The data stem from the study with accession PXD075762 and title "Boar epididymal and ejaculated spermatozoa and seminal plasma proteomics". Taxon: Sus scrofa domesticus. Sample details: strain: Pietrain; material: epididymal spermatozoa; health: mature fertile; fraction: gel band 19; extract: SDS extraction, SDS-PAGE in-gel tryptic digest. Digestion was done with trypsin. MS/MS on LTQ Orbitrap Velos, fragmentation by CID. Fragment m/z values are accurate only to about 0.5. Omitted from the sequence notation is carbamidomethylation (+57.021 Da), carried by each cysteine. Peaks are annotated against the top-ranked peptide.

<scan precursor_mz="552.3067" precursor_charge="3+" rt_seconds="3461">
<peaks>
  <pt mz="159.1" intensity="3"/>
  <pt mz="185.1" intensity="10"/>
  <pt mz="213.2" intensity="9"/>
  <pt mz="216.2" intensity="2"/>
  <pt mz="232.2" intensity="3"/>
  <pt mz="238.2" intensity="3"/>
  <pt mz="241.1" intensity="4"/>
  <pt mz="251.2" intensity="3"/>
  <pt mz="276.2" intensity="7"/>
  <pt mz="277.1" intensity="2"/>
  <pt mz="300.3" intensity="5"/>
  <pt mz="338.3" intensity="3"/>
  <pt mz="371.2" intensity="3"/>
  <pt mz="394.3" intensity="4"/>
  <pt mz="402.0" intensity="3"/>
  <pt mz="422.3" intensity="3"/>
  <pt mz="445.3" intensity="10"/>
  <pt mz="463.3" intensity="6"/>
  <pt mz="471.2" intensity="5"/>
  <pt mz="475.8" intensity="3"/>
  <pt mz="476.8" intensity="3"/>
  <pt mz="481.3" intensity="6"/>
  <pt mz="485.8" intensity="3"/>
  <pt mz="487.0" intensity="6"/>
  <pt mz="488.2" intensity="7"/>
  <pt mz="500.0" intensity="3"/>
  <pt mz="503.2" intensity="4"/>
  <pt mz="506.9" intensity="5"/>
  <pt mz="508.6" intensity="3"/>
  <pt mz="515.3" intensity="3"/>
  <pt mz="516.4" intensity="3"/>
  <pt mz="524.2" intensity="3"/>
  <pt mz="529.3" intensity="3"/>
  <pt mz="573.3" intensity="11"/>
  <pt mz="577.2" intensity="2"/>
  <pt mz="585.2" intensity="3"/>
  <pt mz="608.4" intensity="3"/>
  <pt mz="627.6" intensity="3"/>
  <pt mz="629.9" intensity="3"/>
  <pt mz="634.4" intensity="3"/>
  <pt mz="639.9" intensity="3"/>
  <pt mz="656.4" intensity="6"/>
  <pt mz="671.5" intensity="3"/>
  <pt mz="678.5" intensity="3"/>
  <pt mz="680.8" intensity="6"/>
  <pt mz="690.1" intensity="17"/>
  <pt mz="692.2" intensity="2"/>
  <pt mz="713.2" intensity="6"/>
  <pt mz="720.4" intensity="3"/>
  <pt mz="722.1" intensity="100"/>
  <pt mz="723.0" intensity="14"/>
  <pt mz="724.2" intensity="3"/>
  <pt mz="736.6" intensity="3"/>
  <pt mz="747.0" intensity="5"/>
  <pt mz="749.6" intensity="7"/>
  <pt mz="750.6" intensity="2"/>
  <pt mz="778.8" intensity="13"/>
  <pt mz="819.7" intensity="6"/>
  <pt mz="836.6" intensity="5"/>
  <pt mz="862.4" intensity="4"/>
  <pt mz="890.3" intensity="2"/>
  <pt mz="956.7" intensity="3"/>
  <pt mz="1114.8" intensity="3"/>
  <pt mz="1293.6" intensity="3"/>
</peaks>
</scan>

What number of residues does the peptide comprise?
Peptide length = 14 residues.

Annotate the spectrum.
y5 634.4; y6 749.6; y7 836.6; y11++ 678.5; y12++ 722.1; y13++ 778.8; b2 213.2; b3 300.3; b6 656.4; a2 185.1; y6 isotope 750.6

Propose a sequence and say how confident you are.
VISKLDYSDFQIVK
ID confidence: almost certain

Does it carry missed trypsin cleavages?
Yes, 1: after K4.

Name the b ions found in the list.
b2, b3 and b6.